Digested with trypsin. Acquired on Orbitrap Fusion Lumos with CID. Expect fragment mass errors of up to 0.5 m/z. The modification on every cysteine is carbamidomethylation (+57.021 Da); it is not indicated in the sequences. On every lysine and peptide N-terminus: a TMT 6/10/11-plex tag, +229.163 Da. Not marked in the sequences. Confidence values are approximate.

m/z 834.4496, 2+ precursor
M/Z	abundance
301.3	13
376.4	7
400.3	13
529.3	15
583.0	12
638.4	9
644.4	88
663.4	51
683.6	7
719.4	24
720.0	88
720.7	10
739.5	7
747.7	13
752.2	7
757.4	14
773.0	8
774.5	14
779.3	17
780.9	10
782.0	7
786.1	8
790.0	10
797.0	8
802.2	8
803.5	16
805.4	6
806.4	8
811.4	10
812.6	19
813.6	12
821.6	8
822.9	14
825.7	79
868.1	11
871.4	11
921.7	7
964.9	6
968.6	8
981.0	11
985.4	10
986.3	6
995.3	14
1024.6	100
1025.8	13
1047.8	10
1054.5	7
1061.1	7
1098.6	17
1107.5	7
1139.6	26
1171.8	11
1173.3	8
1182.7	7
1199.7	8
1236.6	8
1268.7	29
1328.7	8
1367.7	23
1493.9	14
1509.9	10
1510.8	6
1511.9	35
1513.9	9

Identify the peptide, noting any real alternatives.
  AVEDLNNLTFFR | confident, 99%

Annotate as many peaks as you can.
1024.6 = y8+; 644.4 = b4+; 825.7 = parent-H2O++; 1268.7 = y10+; 1139.6 = y9+; 1367.7 = y11+; 1098.6 = b8+; 529.3 = b3+; 757.4 = b5+; 1493.9 = b11+; 400.3 = b2+; 1025.8 = y8+ isotope; 301.3 = b1+; 871.4 = b6+; 985.4 = b7+; 1199.7 = b9+; 1328.7 = b10-H2O+; 968.6 = b7-NH3+; 683.6 = y5+; 739.5 = b5-H2O+; 1182.7 = b9-NH3+; 986.3 = b7+ isotope